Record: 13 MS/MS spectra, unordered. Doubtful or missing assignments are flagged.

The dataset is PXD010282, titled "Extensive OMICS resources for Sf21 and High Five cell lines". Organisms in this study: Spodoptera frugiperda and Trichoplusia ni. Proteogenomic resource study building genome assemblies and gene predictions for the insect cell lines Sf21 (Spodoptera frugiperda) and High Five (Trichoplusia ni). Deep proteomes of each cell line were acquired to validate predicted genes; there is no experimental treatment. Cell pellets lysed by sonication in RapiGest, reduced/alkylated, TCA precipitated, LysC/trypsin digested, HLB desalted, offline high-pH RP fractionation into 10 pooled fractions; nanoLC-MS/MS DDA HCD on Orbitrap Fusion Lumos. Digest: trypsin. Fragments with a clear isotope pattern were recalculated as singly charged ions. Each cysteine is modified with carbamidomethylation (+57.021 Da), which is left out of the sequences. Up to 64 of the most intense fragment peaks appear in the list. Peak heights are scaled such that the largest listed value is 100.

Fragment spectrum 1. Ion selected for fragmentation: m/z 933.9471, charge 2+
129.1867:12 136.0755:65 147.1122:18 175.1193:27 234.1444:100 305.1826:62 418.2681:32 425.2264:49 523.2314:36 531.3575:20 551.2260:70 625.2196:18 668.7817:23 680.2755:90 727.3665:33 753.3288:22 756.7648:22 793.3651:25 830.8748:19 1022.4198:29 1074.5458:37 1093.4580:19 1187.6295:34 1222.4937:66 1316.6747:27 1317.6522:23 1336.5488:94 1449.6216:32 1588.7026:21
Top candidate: YSYHEINDAENLLASK (prob. 99%)
Peak annotations:
136.0755 → immonium Y
147.1122 → y1
234.1444 → y2
305.1826 → y3
418.2681 → y4
523.2314 → a4
531.3575 → y5
551.2260 → b4
668.7817 → b11^2
680.2755 → b5
727.3665 → y13^2
793.3651 → b6
1022.4198 → b8
1074.5458 → y10
1093.4580 → b9
1187.6295 → y11
1222.4937 → b10
1316.6747 → y12
1336.5488 → b11
1449.6216 → b12

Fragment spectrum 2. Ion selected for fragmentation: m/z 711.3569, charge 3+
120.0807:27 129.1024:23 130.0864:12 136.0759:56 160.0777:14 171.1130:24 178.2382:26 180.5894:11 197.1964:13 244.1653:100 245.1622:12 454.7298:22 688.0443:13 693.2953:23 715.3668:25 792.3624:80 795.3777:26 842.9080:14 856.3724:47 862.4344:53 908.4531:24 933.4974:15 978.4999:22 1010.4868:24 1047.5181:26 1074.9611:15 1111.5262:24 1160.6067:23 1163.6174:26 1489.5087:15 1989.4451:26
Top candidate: IGAQSSNHLIAAIYNEQM[Oxidation]R (prob. 90%)
Peak annotations:
136.0759 → immonium Y
171.1130 → b2
454.7298 → b9^2
693.2953 → y5
792.3624 → y6-CH4SO
795.3777 → b8
856.3724 → y6
908.4531 → b9
1047.5181 → y9-CH4SO
1111.5262 → y9
1160.6067 → y10-CH4SO
1163.6174 → b12

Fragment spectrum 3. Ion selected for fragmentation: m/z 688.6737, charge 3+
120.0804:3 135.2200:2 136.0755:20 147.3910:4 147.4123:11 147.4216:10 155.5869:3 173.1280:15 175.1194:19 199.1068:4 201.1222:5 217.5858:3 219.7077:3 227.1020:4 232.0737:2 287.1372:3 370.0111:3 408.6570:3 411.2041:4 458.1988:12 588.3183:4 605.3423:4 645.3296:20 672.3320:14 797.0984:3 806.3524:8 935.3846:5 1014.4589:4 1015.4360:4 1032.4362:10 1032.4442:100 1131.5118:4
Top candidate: TVVSGLVNYVPEEEMQNR (prob. 90%)
Peak annotations:
136.0755 → immonium Y
173.1280 → a2
175.1194 → y1
199.1068 → int PE-CO
201.1222 → b2
227.1020 → int PE
806.3524 → y6
935.3846 → y7
1032.4442 → y8
1131.5118 → y9

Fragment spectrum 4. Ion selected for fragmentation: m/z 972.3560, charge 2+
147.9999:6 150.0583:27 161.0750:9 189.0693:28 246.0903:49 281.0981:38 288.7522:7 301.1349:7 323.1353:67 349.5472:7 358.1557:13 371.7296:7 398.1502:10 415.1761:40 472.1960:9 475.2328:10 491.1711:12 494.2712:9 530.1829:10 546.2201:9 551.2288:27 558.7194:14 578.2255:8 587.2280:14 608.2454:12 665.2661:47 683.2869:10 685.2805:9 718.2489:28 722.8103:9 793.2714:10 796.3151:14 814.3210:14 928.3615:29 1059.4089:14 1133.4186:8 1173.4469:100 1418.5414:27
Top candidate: EPNPMGGMGGMGGMGGMGGMM (prob. 90%)
Peak annotations:
150.0583 → y1
161.0750 → int MG-CO
189.0693 → int MG
246.0903 → int MGG
281.0981 → y2
323.1353 → b3-H2O
551.2288 → b5-H2O
608.2454 → b6-H2O
665.2661 → b7-H2O
683.2869 → b7
796.3151 → b8-H2O
814.3210 → b8
928.3615 → b10
1059.4089 → b11
1173.4469 → b13
1418.5414 → b16

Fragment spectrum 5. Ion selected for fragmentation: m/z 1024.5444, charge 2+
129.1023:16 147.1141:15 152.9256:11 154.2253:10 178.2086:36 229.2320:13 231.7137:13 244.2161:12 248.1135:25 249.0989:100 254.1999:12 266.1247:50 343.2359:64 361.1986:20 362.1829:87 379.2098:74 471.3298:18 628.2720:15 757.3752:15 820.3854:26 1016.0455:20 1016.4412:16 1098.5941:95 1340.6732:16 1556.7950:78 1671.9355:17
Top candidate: QHLLSEELPSDWAAKPVK (prob. 90%)
Peak annotations:
129.1023 → y1-H2O
147.1141 → y1
248.1135 → b2-H2O
249.0989 → b2-NH3
266.1247 → b2
343.2359 → y3
361.1986 → b3-H2O
362.1829 → b3-NH3
379.2098 → b3
471.3298 → y4
628.2720 → int PSDWAA
820.3854 → b7-NH3
1016.0455 → p-NH3^2
1098.5941 → y10
1556.7950 → y14

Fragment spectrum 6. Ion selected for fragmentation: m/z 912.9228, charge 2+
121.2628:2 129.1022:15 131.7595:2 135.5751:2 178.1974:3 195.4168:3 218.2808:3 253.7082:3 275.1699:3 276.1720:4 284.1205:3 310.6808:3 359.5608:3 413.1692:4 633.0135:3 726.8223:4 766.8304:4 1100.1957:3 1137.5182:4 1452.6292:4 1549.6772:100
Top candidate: FKPGEEFDEERADGAK (prob. 90%)
Peak annotations:
129.1022 → y1-H2O
275.1699 → y3
276.1720 → b2
413.1692 → int PGEE
726.8223 → y13^2
766.8304 → b13-H2O^2
1137.5182 → y10
1452.6292 → y13
1549.6772 → y14

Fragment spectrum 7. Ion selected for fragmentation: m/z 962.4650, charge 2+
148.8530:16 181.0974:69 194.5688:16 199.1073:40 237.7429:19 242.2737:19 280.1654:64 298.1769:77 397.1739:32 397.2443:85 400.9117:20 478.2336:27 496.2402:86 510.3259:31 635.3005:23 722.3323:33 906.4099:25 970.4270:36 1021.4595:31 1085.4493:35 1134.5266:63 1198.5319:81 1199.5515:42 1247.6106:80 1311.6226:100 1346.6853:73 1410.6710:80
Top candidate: SEPTVVIIDTM[Oxidation]SSGNTEK (prob. 90%)
Peak annotations:
280.1654 → int PTV-H2O
298.1769 → int PTV
397.1739 → b4-H2O
397.2443 → int PTVV
496.2402 → b5-H2O
635.3005 → y6
722.3323 → y7
970.4270 → y9
1085.4493 → y10
1134.5266 → y11-CH4SO
1198.5319 → y11
1247.6106 → y12-CH4SO
1311.6226 → y12
1346.6853 → y13-CH4SO
1410.6710 → y13

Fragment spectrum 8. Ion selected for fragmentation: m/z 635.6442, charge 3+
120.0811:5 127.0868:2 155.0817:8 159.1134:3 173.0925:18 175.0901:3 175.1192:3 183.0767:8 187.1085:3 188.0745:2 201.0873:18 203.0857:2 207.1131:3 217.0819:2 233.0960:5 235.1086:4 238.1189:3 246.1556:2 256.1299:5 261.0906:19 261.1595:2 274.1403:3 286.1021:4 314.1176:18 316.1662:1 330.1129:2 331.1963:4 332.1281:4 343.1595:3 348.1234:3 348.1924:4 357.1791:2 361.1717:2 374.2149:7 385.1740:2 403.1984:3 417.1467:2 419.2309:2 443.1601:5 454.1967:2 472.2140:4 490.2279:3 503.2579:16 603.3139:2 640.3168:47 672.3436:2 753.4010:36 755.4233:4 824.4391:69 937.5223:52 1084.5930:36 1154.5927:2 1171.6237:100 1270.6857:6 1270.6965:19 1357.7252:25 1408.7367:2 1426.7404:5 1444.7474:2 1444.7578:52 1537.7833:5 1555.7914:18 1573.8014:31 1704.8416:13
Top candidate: EAMESSVSFLALHEQAR (prob. 99%)
Peak annotations:
120.0811 → immonium F
159.1134 → int SV-CO
173.0925 → a2
175.0901 → int AM-CO
175.1192 → y1
183.0767 → b2-H2O
187.1085 → int SV
201.0873 → b2
203.0857 → int AM
207.1131 → int SF-CO
217.0819 → int ES
233.0960 → int ME-CO
235.1086 → int SF
246.1556 → y2
256.1299 → int SSV-H2O
261.0906 → int ME
261.1595 → int FL
274.1403 → int SSV
314.1176 → b3-H2O
330.1129 → int MES-H2O
332.1281 → b3
348.1234 → int MES
348.1924 → int SFL
361.1717 → int SSVS
374.2149 → y3
419.2309 → int SFLA
443.1601 → b4-H2O
503.2579 → y4
640.3168 → y5
753.4010 → y6
824.4391 → y7
937.5223 → y8
1084.5930 → y9
1154.5927 → y10-NH3
1171.6237 → y10
1270.6857 → y11
1357.7252 → y12
1426.7404 → y13-H2O
1444.7578 → y13
1555.7914 → y14-H2O
1573.8014 → y14
1704.8416 → y15

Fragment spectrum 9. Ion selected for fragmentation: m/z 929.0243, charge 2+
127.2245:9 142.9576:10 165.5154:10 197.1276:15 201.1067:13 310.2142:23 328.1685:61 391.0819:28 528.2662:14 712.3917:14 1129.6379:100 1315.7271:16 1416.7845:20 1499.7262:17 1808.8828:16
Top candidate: MPVLTSVPTTLDLALTGK (prob. 60%) / something unlisted (prob. 40%)
Peak annotations:
197.1276 → int PV
201.1067 → a2
310.2142 → int PVL
328.1685 → b3
528.2662 → int PTTLD
1129.6379 → y11
1315.7271 → y13
1416.7845 → y14

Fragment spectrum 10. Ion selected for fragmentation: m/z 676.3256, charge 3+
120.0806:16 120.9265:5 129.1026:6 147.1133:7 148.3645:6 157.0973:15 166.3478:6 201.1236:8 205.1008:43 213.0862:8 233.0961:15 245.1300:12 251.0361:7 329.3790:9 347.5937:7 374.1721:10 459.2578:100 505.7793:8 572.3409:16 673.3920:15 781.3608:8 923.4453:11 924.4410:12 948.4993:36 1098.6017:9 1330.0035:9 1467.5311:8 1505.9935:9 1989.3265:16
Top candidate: TMADPFESSLSSTTLPQSK (prob. 90%)
Peak annotations:
120.0806 → immonium F
129.1026 → y1-H2O
147.1133 → y1
201.1236 → int SL
205.1008 → a2
213.0862 → int DP
233.0961 → b2
245.1300 → int PF
374.1721 → int PFE
459.2578 → y4
572.3409 → y5
673.3920 → y6
948.4993 → y9

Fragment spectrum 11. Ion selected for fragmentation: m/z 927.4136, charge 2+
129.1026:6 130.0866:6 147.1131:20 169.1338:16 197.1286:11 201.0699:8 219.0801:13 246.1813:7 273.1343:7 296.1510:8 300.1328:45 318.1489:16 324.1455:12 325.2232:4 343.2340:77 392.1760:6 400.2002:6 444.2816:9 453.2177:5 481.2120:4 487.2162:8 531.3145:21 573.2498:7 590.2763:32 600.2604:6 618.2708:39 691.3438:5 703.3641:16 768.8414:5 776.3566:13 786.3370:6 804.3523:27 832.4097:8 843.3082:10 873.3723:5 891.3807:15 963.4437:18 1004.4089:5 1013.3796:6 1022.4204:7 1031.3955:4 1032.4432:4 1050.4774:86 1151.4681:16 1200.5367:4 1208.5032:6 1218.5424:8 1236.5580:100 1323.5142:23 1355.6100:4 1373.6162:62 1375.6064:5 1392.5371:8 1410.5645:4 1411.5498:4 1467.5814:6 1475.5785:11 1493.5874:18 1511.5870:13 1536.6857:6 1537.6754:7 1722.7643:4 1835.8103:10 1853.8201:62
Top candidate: MSVYHWSMEGDSTPVK (prob. 99%)
Peak annotations:
129.1026 → y1-H2O
130.0866 → y1-NH3
147.1131 → y1
169.1338 → int PV-CO
197.1286 → int PV
201.0699 → b2-H2O
219.0801 → b2
246.1813 → y2
296.1510 → int HW-CO
318.1489 → b3
324.1455 → int HW
325.2232 → y3-H2O
343.2340 → y3
400.2002 → int VYH
444.2816 → y4
453.2177 → a4
481.2120 → b4
531.3145 → y5
590.2763 → a5
600.2604 → b5-H2O
618.2708 → b5
703.3641 → y7
768.8414 → y13^2
776.3566 → a6
786.3370 → b6-H2O
804.3523 → b6
832.4097 → y8
873.3723 → b7-H2O
891.3807 → b7
963.4437 → y9
1004.4089 → b8-H2O
1022.4204 → b8
1050.4774 → y10
1151.4681 → b9
1218.5424 → y11-H2O
1236.5580 → y11
1323.5142 → b11
1355.6100 → y12-H2O
1373.6162 → y12
1392.5371 → b12-H2O
1493.5874 → b13-H2O
1511.5870 → b13
1536.6857 → y13
1722.7643 → y15
1853.8201 → p

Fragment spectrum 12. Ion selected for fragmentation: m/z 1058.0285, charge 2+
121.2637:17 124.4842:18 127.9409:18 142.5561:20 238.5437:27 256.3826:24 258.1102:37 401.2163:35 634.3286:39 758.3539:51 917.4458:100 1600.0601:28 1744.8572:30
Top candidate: EAGIPDGVVNFVPADGPTFGR (prob. 55%) / something unlisted (prob. 45%)
Peak annotations:
258.1102 → b3
634.3286 → y6
917.4458 → y9
1744.8572 → y17

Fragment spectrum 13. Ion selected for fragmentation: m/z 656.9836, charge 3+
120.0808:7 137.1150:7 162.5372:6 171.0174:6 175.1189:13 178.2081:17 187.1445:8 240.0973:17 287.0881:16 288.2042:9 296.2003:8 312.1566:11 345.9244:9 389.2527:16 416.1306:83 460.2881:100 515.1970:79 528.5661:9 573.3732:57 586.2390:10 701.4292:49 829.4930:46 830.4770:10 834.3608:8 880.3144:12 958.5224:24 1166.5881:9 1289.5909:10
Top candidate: TSMM[Oxidation]EGTGSLEQQLATLR (prob. 50%) / TSM[Oxidation]MEGTGSLEQQLATLR (prob. 40%)
The peaks do not settle the modification site.
Peak annotations (first sequence):
175.1189 → y1
288.2042 → y2
389.2527 → y3
460.2881 → y4
573.3732 → y5
701.4292 → y6
829.4930 → y7
880.3144 → b9-H2O
958.5224 → y8